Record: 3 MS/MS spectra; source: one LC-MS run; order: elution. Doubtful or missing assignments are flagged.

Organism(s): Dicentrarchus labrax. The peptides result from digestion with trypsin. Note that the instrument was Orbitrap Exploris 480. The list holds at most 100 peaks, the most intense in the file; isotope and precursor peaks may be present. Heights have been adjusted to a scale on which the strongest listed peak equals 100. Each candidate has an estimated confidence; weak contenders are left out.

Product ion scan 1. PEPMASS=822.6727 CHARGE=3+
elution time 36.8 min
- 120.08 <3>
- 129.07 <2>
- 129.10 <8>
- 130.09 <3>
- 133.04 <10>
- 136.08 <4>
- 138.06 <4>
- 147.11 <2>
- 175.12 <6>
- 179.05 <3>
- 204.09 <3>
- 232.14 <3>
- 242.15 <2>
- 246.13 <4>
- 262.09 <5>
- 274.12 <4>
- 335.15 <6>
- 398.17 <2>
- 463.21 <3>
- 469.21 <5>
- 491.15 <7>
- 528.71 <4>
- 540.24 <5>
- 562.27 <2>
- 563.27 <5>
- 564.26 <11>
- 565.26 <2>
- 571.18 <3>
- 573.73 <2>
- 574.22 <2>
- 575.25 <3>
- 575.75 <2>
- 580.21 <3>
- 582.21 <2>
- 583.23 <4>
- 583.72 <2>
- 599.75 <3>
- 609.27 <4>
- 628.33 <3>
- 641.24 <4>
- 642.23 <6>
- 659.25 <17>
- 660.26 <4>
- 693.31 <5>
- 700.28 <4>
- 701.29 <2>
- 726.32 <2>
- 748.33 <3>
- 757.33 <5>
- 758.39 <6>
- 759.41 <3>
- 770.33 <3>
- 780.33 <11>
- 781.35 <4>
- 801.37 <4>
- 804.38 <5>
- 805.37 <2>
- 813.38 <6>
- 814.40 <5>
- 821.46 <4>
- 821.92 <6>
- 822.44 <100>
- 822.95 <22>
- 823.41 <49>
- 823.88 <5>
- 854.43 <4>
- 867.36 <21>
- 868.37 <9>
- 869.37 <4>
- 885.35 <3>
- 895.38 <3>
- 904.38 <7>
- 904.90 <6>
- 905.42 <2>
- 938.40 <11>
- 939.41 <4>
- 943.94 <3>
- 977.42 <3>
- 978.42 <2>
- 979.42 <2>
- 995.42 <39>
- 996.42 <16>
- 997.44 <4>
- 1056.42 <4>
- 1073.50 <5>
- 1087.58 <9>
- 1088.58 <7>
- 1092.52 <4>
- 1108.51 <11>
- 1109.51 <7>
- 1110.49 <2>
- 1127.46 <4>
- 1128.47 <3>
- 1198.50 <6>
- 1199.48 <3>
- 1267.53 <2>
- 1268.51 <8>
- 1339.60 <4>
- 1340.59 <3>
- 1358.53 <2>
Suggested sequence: TC(+57.02)DNPAPEGGGAAC(+57.02)LGASSETQRC(+57.02) (confidence 99%)
Peak labels: 995.42 = y9+, 867.36 = y7+, 659.25 = b6+, 996.42 = y9+ 13C, 564.26 = y4+, 938.40 = y8+, 780.33 = y6+, 1108.51 = y10+, 133.04 = immonium C(cam), 868.37 = y7+ 13C, 1268.51 = y11+, 904.38 = y18++, 1109.51 = y10+ 13C, 491.15 = b4+, 335.15 = y2+, 1198.50 = b13+, 642.23 = b6-NH3+, 262.09 = b2+, 693.31 = y5+, 469.21 = PEGGGA internal, 1127.46 = b12+, 660.26 = b6+ 13C, 869.37 = y7+ 13C2, 939.41 = y8+ 13C, 641.24 = b6-H2O+, 1056.42 = b11+, 274.12 = y4-NH3++, 1339.60 = y12+, 895.38 = y18-H2O++, 571.18 = b5-NH3+, 1128.47 = b12+ 13C, 977.42 = y9-H2O+, 463.21 = y3+, 885.35 = b8+, 179.05 = y1+, 129.07 = GA internal, 242.15 = LGA internal, 398.17 = DNPA internal, 978.42 = y9-H2O+ 13C, 1358.53 = b14+, 565.26 = y4+ 13C, 979.42 = y9-H2O+ 13C2

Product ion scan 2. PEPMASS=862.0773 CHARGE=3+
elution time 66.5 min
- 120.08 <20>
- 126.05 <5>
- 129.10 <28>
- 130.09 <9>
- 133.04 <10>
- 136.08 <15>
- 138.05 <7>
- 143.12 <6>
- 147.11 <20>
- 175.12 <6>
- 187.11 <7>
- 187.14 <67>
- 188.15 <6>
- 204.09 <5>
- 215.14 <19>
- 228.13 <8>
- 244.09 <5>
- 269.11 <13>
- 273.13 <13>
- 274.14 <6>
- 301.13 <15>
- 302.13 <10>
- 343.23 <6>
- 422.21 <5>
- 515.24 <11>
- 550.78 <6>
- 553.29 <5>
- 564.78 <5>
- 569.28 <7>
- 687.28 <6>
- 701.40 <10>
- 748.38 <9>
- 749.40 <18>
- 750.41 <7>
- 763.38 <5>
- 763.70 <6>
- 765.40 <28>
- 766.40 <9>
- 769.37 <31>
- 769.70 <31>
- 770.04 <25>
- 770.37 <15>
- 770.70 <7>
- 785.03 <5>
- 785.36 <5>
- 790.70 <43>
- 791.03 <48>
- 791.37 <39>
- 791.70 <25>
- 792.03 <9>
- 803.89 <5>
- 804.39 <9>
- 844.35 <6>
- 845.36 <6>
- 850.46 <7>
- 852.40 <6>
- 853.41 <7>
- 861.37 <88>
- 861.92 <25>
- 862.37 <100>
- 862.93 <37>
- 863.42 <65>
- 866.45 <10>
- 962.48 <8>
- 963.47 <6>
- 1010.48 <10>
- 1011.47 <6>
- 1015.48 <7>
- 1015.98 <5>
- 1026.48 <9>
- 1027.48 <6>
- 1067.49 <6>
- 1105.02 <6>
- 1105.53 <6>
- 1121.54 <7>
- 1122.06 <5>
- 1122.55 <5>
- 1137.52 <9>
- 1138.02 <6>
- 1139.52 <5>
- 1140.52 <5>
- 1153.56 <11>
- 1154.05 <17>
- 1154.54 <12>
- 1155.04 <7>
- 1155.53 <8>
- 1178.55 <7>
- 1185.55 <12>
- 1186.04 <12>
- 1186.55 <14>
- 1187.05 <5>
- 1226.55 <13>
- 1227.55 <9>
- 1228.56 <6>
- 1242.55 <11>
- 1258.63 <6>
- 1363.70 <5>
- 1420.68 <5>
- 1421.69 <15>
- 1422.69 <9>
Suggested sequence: TIPPM(+15.99)VM(+15.99)DKVDVSEC(+57.02)TPVFAGMK (confidence 60%); else TIPPM(+15.99)VMDKVDVSEC(+57.02)TPVFAGM(+15.99)K (confidence 35%)
The fragments leave the site open.
Peak labels (best match): 187.14 = a2+, 791.03 = y21+++ 13C, 790.70 = y21+++, 791.37 = y21+++ 13C2, 129.10 = y1-H2O+, 791.70 = y21+++ 13C3, 147.11 = y1+, 120.08 = immonium F, 215.14 = b2+, 749.40 = y7+, 1186.55 = y21++ 13C2, 1226.55 = y11+, 1186.04 = y21++ 13C, 1185.55 = y21++, 133.04 = immonium C(cam), 302.13 = DVS internal, 1010.48 = y9+, 1227.55 = y11+ 13C, 130.09 = y1-NH3+, 850.46 = y8+, 750.41 = y7+ 13C, 853.41 = b8-CH4SO+, 188.15 = a2+ 13C, 1228.56 = y11+ 13C2, 1187.05 = y21++ 13C3, 553.29 = y5+, 1139.52 = y10+, 1140.52 = y10+ 13C

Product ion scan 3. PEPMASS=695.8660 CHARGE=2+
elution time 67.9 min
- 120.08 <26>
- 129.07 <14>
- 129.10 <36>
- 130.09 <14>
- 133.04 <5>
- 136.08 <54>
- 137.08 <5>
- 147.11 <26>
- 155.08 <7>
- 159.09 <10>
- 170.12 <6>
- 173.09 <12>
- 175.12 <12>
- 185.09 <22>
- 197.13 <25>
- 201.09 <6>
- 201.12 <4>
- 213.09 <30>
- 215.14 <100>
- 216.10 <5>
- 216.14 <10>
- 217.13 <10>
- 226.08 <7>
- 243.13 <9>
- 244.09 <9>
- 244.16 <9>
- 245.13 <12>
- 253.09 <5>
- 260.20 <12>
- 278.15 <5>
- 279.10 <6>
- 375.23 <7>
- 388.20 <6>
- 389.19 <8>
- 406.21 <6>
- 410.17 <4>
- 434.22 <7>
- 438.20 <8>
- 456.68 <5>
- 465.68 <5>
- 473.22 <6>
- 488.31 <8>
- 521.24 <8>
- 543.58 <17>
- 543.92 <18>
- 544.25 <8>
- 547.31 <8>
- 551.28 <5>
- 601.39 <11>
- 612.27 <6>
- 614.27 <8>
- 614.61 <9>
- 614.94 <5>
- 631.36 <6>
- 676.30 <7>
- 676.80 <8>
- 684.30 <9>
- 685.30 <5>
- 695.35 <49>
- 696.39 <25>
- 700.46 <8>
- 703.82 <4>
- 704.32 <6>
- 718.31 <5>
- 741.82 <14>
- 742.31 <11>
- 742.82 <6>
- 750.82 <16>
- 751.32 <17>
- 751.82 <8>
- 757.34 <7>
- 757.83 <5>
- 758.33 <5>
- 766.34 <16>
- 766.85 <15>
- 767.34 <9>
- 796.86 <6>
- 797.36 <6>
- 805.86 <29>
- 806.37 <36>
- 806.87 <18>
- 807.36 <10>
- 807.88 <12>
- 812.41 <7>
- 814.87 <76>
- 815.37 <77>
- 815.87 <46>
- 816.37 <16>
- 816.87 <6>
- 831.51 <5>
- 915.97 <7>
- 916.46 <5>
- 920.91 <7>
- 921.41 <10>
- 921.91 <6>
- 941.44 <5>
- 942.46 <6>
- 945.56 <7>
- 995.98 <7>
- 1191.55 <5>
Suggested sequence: ENTTNMVILDIK (confidence 90%)
Peak labels: 129.10 = y1-H2O+, 147.11 = y1+, 130.09 = y1-NH3+, 260.20 = y2+, 601.39 = y5+, 244.09 = b2+, 488.31 = y4+, 700.46 = y6+, 375.23 = y3+, 945.56 = y8+, 226.08 = b2-H2O+, 831.51 = y7+, 216.10 = a2+